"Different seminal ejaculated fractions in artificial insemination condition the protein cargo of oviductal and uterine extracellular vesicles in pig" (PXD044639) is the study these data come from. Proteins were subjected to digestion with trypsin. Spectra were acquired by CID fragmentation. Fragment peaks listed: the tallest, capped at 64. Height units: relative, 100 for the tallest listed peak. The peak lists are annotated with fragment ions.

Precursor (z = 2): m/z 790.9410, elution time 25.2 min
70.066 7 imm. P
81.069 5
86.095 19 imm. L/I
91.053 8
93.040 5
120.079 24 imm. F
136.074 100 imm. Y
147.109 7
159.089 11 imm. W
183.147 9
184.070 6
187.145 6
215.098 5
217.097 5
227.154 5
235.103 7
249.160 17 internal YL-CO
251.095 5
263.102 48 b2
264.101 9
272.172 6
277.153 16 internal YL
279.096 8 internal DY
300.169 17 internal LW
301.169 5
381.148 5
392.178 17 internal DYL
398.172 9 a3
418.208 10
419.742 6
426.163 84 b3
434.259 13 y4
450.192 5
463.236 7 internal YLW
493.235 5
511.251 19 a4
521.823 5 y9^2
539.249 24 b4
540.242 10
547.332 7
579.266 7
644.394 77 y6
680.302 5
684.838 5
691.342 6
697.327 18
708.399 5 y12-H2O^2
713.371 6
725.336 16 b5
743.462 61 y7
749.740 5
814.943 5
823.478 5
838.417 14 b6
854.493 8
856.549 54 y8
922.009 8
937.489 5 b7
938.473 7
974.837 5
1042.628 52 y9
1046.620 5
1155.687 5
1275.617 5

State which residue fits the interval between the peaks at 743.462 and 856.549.
The interval measures 113.087 and matches leucine or isoleucine (L/I), residue mass 113.084.

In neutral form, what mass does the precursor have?
A neutral mass of 1579.867 Da follows from (m/z − 1.00728) × 2.

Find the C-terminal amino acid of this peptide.
K, lysine.

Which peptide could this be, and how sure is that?
FDYLWIVPISSIK (confidence 99%)

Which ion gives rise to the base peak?
m/z 136.074 is due to imm. Y, that is, the immonium ion of tyrosine.